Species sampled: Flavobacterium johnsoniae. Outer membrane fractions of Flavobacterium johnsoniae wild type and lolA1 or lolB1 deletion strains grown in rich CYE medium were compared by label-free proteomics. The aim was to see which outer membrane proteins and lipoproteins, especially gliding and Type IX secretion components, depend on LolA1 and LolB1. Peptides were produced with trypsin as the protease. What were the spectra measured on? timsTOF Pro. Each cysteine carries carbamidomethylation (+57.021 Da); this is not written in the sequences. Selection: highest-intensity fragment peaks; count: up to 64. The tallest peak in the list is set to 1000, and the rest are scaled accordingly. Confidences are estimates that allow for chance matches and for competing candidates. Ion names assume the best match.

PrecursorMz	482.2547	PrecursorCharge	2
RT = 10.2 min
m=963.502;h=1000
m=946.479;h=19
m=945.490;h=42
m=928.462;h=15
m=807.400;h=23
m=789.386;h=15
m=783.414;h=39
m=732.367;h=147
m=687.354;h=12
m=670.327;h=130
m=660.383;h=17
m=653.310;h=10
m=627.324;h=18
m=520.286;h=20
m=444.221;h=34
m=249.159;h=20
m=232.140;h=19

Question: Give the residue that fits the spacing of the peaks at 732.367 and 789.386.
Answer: gap=57.019; residue=glycine (G); residue mass=57.021

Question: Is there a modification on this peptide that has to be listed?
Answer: None to report.

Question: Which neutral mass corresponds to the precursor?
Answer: With 1.00728 as the proton mass, (m/z − 1.00728) × 2 = 962.495 Da.

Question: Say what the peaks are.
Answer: y_2 at 232.140; y_4 at 444.221; y_6 at 687.354; b_4 at 520.286; b_6 at 732.367; b_7 at 789.386; y_6-NH3 at 670.327; y_7-NH3 at 783.414; a_2 at 249.159; precursor at 963.502

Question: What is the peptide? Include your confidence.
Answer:
1. YISRPDGR (confidence 99%)

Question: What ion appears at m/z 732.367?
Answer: m/z 732.367 corresponds to b_6, i.e. the first 6 residues (YISRPD), charge 1+.